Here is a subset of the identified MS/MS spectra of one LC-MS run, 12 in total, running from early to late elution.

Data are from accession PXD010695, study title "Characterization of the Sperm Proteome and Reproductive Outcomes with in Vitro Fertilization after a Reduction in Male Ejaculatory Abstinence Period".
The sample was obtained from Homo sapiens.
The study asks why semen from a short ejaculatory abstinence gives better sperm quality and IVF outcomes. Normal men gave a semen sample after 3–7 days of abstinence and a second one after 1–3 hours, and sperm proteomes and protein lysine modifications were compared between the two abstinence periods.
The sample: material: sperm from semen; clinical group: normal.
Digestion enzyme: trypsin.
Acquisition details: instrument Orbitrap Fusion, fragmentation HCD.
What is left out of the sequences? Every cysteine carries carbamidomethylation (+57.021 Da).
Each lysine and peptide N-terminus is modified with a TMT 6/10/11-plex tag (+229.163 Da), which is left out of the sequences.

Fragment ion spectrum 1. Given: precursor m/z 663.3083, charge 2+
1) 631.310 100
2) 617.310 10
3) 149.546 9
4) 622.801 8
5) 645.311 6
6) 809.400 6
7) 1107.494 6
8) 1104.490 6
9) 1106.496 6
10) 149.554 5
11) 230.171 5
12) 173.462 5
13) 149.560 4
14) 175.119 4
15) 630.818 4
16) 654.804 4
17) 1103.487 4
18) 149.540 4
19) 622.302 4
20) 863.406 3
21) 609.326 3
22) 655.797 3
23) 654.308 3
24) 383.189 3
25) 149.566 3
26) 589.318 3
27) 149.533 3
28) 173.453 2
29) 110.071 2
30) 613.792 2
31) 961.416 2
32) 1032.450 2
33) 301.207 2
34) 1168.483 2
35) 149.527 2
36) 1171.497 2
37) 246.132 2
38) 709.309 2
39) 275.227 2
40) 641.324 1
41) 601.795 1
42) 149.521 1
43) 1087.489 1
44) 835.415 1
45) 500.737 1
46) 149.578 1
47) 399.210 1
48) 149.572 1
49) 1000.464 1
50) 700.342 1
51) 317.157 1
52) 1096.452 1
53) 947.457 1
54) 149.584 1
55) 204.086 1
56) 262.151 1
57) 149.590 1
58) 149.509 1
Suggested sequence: ASNDM[Oxidation]YHSR (confidence 90%)
Error: -0.9 ppm; Order taken from the database: S2-D4, M5-Y6
Assigned peaks:
631.310: precursor-CH4SO²⁺
617.310: b4
645.311: y5-CH4SO
230.171: whole tag
175.119: y1
654.804: precursor-H2O²⁺+i
863.406: b6-CH4SO
654.308: precursor-H2O²⁺
589.318: a4
110.071: H immonium
961.416: y8-CH4SO
301.207: b1
709.309: y5
399.210: y3
1000.464: b7-CH4SO
700.342: b5-CH4SO
262.151: y2

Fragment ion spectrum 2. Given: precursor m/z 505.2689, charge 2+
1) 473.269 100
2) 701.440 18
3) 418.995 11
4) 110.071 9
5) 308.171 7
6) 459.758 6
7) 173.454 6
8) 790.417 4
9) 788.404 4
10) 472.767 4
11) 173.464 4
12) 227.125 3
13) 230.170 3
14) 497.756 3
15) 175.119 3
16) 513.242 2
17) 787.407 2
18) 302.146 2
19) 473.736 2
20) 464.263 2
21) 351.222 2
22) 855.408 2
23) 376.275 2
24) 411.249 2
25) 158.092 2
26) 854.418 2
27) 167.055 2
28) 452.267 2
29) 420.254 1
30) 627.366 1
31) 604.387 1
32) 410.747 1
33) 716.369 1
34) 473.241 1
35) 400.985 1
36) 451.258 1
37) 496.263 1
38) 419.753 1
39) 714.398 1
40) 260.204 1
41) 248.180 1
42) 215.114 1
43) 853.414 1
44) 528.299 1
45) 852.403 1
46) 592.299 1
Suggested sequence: GAM[Oxidation]SVSGR (confidence 90%)
Error: +0.7 ppm; Order taken from the database: G1-S4, V5-G7
Assigned peaks:
473.269: precursor-CH4SO²⁺
230.170: whole tag
175.119: y1
302.146: y3-NH3
158.092: y1-NH3
627.366: b5-CH4SO
496.263: precursor-H2O²⁺
714.398: b6-CH4SO
215.114: y2-NH3
528.299: b4-CH4SO
592.299: b4

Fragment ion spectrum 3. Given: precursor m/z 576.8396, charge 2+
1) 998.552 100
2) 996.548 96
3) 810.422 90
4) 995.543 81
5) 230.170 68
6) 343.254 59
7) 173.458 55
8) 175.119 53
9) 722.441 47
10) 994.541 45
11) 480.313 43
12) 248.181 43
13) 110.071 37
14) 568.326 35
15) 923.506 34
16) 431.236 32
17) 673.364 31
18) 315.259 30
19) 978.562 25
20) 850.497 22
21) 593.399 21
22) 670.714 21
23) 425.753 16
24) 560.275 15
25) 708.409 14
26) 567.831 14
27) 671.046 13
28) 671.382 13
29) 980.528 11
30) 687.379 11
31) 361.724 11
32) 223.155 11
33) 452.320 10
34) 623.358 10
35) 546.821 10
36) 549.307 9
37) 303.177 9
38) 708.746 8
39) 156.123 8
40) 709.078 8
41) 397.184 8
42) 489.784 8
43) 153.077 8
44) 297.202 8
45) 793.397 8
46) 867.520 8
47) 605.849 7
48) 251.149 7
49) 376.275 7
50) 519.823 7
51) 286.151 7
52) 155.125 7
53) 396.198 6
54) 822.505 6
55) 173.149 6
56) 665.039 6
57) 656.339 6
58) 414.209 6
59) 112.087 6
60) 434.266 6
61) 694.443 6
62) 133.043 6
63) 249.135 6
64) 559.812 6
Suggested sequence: LHLEQQR (confidence 99%)
Error: +2.8 ppm; Order taken from the database: none
Assigned peaks:
810.422: y6
230.170: whole tag
343.254: b1
175.119: y1
722.441: b4
480.313: b2
110.071: H immonium
568.326: precursor-NH3²⁺
431.236: y3
673.364: y5
315.259: a1
978.562: b6
850.497: b5
593.399: b3
425.753: b5²⁺
560.275: y4
567.831: precursor-H2O²⁺
361.724: b4²⁺
223.155: internal HL-CO
452.320: a2
303.177: y2
489.784: b6²⁺
793.397: y6-NH3
251.149: internal HL
286.151: y2-NH3
822.505: a5
656.339: y5-NH3
414.209: y3-NH3
112.087: R-NH3 immonium
694.443: a4

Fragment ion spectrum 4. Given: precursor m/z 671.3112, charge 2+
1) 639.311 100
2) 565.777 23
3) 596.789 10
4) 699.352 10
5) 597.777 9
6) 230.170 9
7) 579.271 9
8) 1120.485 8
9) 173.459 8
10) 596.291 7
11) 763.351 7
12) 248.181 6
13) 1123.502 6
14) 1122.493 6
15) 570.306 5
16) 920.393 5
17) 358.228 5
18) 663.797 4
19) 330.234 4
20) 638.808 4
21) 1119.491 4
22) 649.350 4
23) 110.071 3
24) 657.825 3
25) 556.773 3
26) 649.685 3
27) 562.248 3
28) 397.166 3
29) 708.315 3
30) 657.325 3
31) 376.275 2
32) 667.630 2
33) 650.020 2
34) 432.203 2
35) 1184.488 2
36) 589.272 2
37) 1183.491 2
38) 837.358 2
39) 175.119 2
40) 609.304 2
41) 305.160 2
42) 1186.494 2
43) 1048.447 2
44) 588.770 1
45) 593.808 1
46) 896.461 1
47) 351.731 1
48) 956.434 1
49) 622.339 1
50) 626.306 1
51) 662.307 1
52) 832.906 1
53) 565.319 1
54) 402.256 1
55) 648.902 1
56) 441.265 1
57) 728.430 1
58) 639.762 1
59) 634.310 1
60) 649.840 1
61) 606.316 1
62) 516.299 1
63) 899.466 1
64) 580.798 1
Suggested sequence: QM[Oxidation]EEPCRF (confidence 90%)
Error: +1.7 ppm; Order taken from the database: P5-R7
Assigned peaks:
639.311: precursor-CH4SO²⁺
699.352: b4-CH4SO
230.170: whole tag
579.271: y4
763.351: b4
570.306: b3-CH4SO
920.393: y7-CH4SO
358.228: b1
330.234: a1
562.248: y4-NH3
708.315: y5
589.272: b7²⁺+i
837.358: y6
305.160: y2-NH3
588.770: b7²⁺
956.434: b6-CH4SO
662.307: precursor-H2O²⁺
441.265: b2-CH4SO
634.310: b3
606.316: a3

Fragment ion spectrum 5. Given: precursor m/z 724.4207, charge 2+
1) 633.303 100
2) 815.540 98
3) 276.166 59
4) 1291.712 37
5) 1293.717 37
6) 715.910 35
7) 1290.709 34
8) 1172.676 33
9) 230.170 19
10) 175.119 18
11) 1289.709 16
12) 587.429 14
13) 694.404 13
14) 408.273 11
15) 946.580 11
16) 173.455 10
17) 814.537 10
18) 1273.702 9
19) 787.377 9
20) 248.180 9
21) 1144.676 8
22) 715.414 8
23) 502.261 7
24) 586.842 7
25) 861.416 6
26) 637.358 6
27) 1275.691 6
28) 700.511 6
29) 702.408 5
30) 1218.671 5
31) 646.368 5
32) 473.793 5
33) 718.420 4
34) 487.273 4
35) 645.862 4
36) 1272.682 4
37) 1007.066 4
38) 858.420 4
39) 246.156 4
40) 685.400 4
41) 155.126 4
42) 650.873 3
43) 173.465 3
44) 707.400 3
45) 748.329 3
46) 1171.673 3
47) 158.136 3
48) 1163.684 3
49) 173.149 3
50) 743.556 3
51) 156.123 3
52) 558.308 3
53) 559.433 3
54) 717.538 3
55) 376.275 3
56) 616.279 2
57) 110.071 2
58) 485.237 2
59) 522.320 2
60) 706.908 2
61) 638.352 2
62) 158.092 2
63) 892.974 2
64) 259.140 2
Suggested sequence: KLDMPETR (confidence 99%)
Error: -0.1 ppm; Order taken from the database: none
Assigned peaks:
633.303: y5
815.540: b3
276.166: y2
715.910: precursor-NH3²⁺
1172.676: b6
230.170: whole tag
175.119: y1
587.429: b1
946.580: b4
1144.676: a6
715.414: precursor-H2O²⁺
502.261: y4
586.842: b6²⁺
861.416: y7
700.511: b2
473.793: b4²⁺
748.329: y6
559.433: a1
616.279: y5-NH3
485.237: y4-NH3
522.320: b5²⁺
158.092: y1-NH3
259.140: y2-NH3

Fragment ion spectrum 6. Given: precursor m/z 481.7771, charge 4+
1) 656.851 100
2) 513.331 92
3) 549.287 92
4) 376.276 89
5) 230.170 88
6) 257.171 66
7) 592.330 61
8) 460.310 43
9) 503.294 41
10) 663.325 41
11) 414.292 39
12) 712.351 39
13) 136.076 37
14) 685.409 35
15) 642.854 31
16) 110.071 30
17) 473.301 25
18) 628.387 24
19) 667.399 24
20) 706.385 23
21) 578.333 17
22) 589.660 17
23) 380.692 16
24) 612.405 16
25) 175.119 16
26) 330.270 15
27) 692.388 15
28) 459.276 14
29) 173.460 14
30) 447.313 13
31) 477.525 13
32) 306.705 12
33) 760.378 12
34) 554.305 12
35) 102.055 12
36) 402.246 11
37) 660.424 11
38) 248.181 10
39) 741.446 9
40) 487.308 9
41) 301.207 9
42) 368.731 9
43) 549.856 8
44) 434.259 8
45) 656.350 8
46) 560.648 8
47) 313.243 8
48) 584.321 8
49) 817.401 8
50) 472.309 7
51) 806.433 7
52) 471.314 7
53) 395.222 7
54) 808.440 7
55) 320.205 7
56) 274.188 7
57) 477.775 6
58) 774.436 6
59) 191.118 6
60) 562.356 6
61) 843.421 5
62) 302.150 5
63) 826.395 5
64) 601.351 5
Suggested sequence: FGDYNKEVHK (confidence 99%)
Error: -1.6 ppm; Order taken from the database: none
Assigned peaks:
656.851: b7²⁺
513.331: y2
549.287: b3
376.276: y1
230.170: whole tag
257.171: y2²⁺
592.330: b6²⁺
712.351: b4
136.076: Y immonium
110.071: H immonium
706.385: b8²⁺
612.405: y3
459.276: y7³⁺
477.525: precursor-NH3⁴⁺
306.705: y3²⁺
102.055: E immonium
741.446: y4
487.308: internal KE
549.856: y5²⁺
434.259: b2
472.309: internal NK
477.775: precursor-NH3⁴⁺+i
774.436: y9²⁺
826.395: b5
601.351: internal NKE
Probably mixed in: ALVDGPCTQVR, charge 3, m/z 482.26; its peaks: y1 175.119, y2 274.188, y3 402.246, b2 414.292, y4 503.294, b4 628.387, y5 663.325, b5 685.409, y6 760.378, y7 817.401

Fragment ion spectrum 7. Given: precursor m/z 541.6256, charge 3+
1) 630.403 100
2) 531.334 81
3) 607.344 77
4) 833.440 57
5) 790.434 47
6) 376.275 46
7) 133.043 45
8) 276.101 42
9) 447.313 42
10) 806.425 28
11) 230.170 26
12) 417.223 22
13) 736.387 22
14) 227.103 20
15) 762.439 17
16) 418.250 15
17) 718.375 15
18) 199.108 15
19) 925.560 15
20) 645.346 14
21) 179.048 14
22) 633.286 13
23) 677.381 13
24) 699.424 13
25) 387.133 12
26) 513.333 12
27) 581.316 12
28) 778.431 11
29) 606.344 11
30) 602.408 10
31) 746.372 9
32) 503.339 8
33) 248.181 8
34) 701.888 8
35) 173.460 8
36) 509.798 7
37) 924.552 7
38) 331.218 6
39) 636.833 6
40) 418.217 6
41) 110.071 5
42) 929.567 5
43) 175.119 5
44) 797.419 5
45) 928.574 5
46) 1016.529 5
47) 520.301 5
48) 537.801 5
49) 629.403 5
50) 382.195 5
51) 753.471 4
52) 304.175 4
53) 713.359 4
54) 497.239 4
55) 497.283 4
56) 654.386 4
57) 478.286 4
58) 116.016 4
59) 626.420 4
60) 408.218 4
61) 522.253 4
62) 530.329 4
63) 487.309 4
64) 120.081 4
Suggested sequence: STLVCPECAK (confidence 98%)
Error: -1.5 ppm; Order taken from the database: S1-T2
Assigned peaks:
630.403: b4
531.334: b3
607.344: y3
833.440: y5
790.434: b5
376.275: y1
133.043: C(cam) immonium
447.313: y2
230.170: whole tag
417.223: y5²⁺
736.387: y4
227.103: internal PE
762.439: a5
418.250: b2
718.375: y4-H2O
199.108: internal PE-CO
387.133: internal CPE
602.408: a4
503.339: a3
1016.529: b7
304.175: y3²⁺
497.239: y6²⁺
408.218: y5-H2O²⁺

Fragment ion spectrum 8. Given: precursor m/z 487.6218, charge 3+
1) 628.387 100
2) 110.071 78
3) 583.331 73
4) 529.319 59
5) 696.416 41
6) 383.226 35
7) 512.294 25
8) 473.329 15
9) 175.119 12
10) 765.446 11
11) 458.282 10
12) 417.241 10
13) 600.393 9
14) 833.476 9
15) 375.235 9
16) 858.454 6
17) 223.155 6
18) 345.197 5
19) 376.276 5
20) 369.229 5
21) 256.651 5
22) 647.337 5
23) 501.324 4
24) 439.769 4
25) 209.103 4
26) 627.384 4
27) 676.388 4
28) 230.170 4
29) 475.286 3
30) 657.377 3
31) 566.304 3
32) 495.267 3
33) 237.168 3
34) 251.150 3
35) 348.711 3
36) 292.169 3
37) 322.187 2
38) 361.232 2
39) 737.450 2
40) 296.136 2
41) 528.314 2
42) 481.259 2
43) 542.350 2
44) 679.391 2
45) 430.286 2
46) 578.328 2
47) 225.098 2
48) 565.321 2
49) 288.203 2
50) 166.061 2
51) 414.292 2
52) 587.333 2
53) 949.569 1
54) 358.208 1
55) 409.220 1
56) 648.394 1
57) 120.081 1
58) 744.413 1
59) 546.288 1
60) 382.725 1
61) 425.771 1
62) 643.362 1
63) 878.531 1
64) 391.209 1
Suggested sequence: DLAVHIAHSLR (confidence 99%)
Error: -1.8 ppm; Order taken from the database: none
Assigned peaks:
628.387: b4
110.071: H immonium
583.331: y5
529.319: b3
696.416: y6
383.226: b5²⁺
512.294: y4
175.119: y1
765.446: b5
458.282: b2
417.241: y7²⁺
600.393: a4
833.476: y7
375.235: y3
223.155: internal HI-CO
345.197: b1
256.651: y4²⁺
501.324: a3
439.769: b6²⁺
209.103: internal AH
230.170: whole tag
475.286: b7²⁺
566.304: y5-NH3
495.267: y4-NH3
251.150: internal HI
348.711: y6²⁺
292.169: y5²⁺
322.187: internal HIA
737.450: a5
296.136: internal AHS
679.391: y6-NH3
430.286: a2
578.328: b9-H2O²⁺
225.098: internal HS
565.321: y5-H2O
288.203: y2
587.333: b9²⁺
949.569: b7
358.208: y3-NH3
409.220: internal IAHS
878.531: b6

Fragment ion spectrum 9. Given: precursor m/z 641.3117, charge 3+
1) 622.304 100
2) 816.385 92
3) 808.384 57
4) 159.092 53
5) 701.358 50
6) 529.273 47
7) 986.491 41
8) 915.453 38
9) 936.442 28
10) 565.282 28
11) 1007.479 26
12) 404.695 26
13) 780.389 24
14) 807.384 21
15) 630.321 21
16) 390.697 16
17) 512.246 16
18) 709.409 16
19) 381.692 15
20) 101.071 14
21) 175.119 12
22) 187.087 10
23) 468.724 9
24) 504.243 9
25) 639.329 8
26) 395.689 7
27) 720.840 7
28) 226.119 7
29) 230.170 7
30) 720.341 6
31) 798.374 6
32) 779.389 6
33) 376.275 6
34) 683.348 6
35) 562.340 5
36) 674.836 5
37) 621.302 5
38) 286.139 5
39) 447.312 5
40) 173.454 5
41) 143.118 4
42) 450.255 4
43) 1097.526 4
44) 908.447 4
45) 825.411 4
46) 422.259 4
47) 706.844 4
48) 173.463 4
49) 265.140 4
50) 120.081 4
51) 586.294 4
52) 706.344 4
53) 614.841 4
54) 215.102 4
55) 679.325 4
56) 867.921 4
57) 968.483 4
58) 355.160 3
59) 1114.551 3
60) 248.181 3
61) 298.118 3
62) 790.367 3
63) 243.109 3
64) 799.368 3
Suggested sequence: GYDGWQAVDATPQER (confidence 99%)
Error: -1.9 ppm; Order taken from the database: G1-Y2, P12-E14
Assigned peaks:
622.304: b4
816.385: y7
808.384: b5
159.092: W immonium
701.358: y6
529.273: y4
986.491: y9
915.453: y8
936.442: b6
565.282: b3
1007.479: b7
780.389: a5
630.321: y5
512.246: y4-NH3
101.071: Q immonium
175.119: y1
226.119: internal PQ
230.170: whole tag
798.374: y7-H2O
683.348: y6-H2O
286.139: internal AVD
450.255: b2
1097.526: y10-NH3
908.447: a6
422.259: a2
265.140: y4²⁺
215.102: internal VD
679.325: y12²⁺
968.483: y9-H2O
355.160: internal PQE
1114.551: y10
790.367: b5-H2O

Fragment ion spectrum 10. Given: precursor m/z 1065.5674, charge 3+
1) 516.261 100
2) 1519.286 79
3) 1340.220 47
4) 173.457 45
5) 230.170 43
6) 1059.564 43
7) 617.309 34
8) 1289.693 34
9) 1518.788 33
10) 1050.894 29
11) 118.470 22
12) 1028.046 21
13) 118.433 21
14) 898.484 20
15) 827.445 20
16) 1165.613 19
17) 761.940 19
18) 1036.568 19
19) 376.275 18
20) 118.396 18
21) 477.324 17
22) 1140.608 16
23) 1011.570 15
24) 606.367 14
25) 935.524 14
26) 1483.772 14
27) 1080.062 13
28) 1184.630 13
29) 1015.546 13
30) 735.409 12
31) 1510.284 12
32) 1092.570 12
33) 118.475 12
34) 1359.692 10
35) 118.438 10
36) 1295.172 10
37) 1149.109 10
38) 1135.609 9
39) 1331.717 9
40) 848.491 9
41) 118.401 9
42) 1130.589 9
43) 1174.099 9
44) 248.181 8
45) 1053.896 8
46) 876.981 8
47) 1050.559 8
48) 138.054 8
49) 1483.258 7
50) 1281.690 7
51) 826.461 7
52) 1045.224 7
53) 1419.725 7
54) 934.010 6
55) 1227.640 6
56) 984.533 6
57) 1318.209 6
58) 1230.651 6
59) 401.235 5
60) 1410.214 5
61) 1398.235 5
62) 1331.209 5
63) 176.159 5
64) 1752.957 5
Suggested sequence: GNDTPLALESTNTEKETSLEETK (confidence 99%)
Error: -0.2 ppm; Order taken from the database: G1-N2, P5-L6
Assigned peaks:
516.261: b3
1340.220: y20²⁺
230.170: whole tag
1059.564: precursor-H2O³⁺
617.309: b4
1289.693: y19²⁺
1028.046: y14²⁺
898.484: b7
827.445: b6
1165.613: y8
761.940: y9²⁺
1036.568: y7
376.275: y1
477.324: y2
1140.608: b9
1011.570: b8
606.367: y3
935.524: y6
1080.062: b16²⁺
1184.630: y17²⁺
1015.546: b15²⁺
735.409: y4
1092.570: y15²⁺
1359.692: b21²⁺
1295.172: b20²⁺
1149.109: y16²⁺
1331.717: y20-NH3²⁺
848.491: y5
1130.589: b17²⁺
1174.099: b18²⁺
876.981: y11²⁺
826.461: y10²⁺
934.010: y12²⁺
1227.640: b10
984.533: y13²⁺
1230.651: b19²⁺
401.235: b2
1410.214: b22²⁺
1331.209: y20-H2O²⁺
1752.957: y11

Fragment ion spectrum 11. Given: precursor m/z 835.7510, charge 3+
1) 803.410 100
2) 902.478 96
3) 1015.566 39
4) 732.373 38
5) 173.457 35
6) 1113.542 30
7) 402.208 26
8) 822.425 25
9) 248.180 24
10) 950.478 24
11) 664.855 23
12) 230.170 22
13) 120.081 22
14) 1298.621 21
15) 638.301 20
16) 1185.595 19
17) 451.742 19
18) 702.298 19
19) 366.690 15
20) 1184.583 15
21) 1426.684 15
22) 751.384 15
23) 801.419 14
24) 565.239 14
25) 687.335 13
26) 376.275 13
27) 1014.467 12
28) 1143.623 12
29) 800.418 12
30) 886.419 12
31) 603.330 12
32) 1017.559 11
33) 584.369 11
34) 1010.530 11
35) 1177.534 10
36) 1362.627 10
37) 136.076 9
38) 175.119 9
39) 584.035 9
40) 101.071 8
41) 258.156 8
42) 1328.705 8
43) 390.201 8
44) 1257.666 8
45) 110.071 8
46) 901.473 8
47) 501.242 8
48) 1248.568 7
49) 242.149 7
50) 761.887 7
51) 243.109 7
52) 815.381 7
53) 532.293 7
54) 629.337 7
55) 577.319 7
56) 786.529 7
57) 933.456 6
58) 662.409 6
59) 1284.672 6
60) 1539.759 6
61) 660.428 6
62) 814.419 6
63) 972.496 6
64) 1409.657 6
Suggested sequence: GTGSAEAVLQNAYQAIHNEM[Oxidation]R (confidence 99%)
Error: +1.2 ppm; Order taken from the database: G1-S4, N18-M20
Assigned peaks:
803.410: b7
902.478: b8
1015.566: b9
732.373: b6
1113.542: y9-CH4SO
822.425: y7-CH4SO
950.478: y8-CH4SO
230.170: whole tag
1298.621: y11-CH4SO
638.301: y5-CH4SO
1185.595: y10-CH4SO+i
702.298: y5
1184.583: y10-CH4SO
1426.684: y12-CH4SO
751.384: y6-CH4SO
565.239: y4
1014.467: y8
1143.623: b10
886.419: y7
603.330: b5
1177.534: y9
1362.627: y11
136.076: Y immonium
175.119: y1
101.071: Q immonium
258.156: y2-CH4SO
1328.705: b12
1257.666: b11
110.071: H immonium
501.242: y4-CH4SO
1248.568: y10
242.149: internal LQ
243.109: internal QN
815.381: y6
532.293: b4
1539.759: y13-CH4SO
814.419: precursor-CH4SO³⁺

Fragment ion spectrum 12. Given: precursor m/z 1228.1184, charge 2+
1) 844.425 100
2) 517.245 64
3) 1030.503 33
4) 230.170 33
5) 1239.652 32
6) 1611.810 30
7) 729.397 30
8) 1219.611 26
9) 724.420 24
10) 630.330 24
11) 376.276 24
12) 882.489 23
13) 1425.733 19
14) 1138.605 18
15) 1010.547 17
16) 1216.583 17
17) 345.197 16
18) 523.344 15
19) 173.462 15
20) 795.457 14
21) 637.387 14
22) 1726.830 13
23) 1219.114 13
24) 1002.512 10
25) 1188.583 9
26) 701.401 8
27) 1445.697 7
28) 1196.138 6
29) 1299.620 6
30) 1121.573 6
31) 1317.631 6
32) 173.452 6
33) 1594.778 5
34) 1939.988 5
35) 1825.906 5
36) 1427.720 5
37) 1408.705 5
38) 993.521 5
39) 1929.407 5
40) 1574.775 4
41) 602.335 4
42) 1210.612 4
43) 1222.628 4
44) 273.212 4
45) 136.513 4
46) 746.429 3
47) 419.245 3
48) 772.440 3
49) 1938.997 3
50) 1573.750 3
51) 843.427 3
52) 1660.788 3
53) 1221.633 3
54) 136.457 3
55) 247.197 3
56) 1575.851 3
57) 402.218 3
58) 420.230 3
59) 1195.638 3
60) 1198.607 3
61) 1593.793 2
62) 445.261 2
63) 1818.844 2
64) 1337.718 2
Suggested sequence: DGDLVDWWTQQSASNFK (confidence 99%)
Error: +0.0 ppm; Order taken from the database: none
Assigned peaks:
844.425: b6
517.245: b3
1030.503: b7
230.170: whole tag
1239.652: y9
1611.810: y11
729.397: b5
1219.611: precursor-NH3²⁺
724.420: y4
630.330: b4
376.276: y1
882.489: y6
1425.733: y10
1138.605: y8
1010.547: y7
1216.583: b8
345.197: b1
523.344: y2
795.457: y5
637.387: y3
1726.830: y12
1219.114: precursor-H2O²⁺
1002.512: a7
1188.583: a8
701.401: a5
1445.697: b10
1299.620: b9-H2O
1121.573: y8-NH3
1317.631: b9
1594.778: y11-NH3
1939.988: y14+i
1825.906: y13
1408.705: y10-NH3
993.521: y7-NH3
602.335: a4
1222.628: y9-NH3
1938.997: y14
1573.750: b11
1660.788: b12
1221.633: y9-H2O
402.218: b2
1593.793: y11-H2O
1818.844: b14